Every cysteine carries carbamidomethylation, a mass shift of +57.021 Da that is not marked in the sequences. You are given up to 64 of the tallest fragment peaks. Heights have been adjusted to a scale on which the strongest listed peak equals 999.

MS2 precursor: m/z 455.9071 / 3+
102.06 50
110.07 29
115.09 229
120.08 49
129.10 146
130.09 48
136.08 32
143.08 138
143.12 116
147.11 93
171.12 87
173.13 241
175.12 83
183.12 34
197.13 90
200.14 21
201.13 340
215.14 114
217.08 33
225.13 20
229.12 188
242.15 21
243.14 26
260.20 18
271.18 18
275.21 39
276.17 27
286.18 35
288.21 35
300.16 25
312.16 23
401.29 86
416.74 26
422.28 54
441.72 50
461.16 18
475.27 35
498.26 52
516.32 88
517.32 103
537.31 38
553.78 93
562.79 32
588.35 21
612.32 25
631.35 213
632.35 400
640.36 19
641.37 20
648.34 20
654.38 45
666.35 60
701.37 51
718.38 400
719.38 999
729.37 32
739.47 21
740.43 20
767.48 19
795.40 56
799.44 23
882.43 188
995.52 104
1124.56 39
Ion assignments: 147.11: y1, 275.21: y2, 422.28: y3, 537.31: y4, 666.35: y5, 795.40: y6, 882.43: y7, 441.72: y7^2+, 995.52: y8, 498.26: y8^2+, 1124.56: y9, 562.79: y9^2+, 612.32: y10^2+, 143.08: b2, 242.15: b3, 129.10: y1-H2O, 130.09: y1-NH3, 648.34: y5-H2O, 553.78: y9-H2O^2+, 115.09: a2, 300.16: internal AVE, 461.16: internal SEED, 102.06: E immonium, 120.08: F immonium
Putative peptide: AAVELSEEDFKK, firm, 99%
Calculated mass: 1364.6824 Da | Bond coverage: 10 of 11 | From protein: Rhodanese-like domain-containing protein (RAK27_06245, A0AAW9JP61) | Organism: Carnobacterium maltaromaticum | Observed mass: 1364.699 Da | Residues the ladder does not order: none

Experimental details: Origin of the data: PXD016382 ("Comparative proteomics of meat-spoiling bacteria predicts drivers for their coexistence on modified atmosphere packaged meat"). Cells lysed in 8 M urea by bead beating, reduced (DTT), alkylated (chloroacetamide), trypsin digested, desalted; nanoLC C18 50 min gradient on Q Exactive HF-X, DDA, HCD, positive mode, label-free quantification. Sample details: material: bacterial cells; medium: meat simulation medium; time: exponential growth phase. The proteins had been digested by trypsin. Fragmentation by HCD; spectra measured on Q Exactive HF-X.